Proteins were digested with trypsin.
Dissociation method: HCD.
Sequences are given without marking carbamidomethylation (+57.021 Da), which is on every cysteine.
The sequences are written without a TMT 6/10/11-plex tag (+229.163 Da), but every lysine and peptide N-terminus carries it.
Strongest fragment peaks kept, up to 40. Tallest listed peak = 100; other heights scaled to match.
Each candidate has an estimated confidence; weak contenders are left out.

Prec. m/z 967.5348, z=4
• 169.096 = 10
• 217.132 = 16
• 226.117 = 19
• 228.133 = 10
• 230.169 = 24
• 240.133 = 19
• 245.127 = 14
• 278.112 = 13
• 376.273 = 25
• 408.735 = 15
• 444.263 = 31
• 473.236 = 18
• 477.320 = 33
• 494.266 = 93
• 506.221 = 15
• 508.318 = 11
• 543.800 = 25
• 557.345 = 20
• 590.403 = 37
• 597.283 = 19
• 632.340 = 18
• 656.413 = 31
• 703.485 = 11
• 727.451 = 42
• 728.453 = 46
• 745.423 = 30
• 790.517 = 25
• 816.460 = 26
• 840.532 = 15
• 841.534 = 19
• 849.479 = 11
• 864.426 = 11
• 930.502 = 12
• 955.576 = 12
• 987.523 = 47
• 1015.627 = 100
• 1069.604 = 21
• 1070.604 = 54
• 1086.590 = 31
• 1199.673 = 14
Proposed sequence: EATTLANGVLASLNLPAAIEDVSGDTVPQSILTK - probable, 90%
PTMs: only the fixed ones; Molecular formula: C164[13C]8H290N40[15N]2O57; Monoisotopic mass: 3866.1294 Da; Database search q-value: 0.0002; Stretches of unproven order: E1-T4, A11-V27, P28-Q29
What each peak is:
- y1, 376.273
- y2, 477.320
- y3, 590.403
- y4, 703.485
- y5, 790.517
- y7, 1015.627
- y7^2, 508.318
- b4, 632.340
- b5, 745.423
- b6, 816.460
- b7, 930.502
- b8, 987.523
- b9, 1086.590
- b10, 1199.673
- internal PA, 169.096
- internal PQ, 226.117
- internal LN, 228.133
- internal PAA, 240.133
- internal PAAIED, 597.283
- cleaved tag, 230.169